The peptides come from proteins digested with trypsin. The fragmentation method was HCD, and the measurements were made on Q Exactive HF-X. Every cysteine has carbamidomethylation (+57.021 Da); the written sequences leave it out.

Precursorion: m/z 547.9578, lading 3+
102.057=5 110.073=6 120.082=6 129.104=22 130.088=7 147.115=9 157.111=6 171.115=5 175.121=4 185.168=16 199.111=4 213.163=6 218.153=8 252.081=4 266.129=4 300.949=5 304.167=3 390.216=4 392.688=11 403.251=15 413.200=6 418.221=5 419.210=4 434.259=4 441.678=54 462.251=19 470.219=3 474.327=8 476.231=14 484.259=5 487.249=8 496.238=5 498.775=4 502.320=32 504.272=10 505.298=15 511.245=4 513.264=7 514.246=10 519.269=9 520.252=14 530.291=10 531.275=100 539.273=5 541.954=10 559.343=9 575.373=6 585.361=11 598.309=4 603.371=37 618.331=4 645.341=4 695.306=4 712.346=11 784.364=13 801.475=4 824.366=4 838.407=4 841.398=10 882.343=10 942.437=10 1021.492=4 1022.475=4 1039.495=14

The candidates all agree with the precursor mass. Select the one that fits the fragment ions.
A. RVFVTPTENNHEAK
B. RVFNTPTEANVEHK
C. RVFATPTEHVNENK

A - RVFVTPTENNHEAK.

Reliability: 0.99
Ions assigned: 603.371 b5, 502.320 b4, 129.104 y1-18, 403.251 b3, 520.252 y9^2+, 1039.495 y9, 585.361 b5-18, 712.346 y6, 942.437 y8, 841.398 y7, 541.954 precursor-18^3+, 147.115 y1, 474.327 a4, 218.153 y2, 130.088 y1-17, 110.073 imm. H, 120.082 imm. F, 575.373 a5, 102.057 imm. E, 484.259 y4, 511.245 y9-18^2+, 1021.492 y9-18, 598.309 y5, 801.475 b7, 1022.475 y9-17, 824.366 y7-17